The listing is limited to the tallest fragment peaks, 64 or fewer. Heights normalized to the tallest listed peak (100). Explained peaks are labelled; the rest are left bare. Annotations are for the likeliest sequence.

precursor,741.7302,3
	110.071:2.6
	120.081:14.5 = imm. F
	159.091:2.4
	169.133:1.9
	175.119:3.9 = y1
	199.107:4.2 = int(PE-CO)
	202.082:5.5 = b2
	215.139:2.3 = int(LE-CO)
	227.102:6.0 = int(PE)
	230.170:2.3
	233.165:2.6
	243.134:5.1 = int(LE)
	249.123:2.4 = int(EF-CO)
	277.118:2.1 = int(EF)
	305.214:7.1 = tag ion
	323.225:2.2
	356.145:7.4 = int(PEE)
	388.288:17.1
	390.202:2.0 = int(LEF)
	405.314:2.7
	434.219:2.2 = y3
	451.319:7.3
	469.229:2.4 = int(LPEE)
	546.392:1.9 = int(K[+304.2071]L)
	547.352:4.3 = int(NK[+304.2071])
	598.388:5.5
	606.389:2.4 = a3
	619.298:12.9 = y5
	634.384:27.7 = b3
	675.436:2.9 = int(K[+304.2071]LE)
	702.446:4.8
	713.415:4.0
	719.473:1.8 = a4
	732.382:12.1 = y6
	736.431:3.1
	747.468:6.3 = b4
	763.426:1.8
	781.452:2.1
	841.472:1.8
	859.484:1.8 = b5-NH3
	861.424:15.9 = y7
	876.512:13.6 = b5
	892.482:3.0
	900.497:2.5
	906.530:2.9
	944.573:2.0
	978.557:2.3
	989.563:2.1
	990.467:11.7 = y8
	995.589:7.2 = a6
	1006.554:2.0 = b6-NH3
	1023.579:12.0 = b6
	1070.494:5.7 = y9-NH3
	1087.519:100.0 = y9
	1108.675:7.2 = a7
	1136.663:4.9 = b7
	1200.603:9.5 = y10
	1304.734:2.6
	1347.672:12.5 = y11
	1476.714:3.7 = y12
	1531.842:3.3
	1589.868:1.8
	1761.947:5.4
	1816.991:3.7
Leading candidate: SNK[+304.2071]LEFLPEEIGQMQR (99%)
Modifications: a TMTpro tag on K3; Molecular formula: C91[13C]7H160N24[15N]2O30S; Calculated mass: 2222.1690 Da; Precursor error: -0.1 ppm; Matched intensity: 78%; Order not shown by the fragments: S1-N2, G12-Q13, M14-Q15

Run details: Species of origin: Rattus norvegicus. Sample conditions: material: hippocampus; time: young adult (8 weeks old at start); tmt mix: ethanol gavage and water gavage rats; fraction: 21. Digestion of the proteins employed trypsin. Instrument used: Q Exactive HF.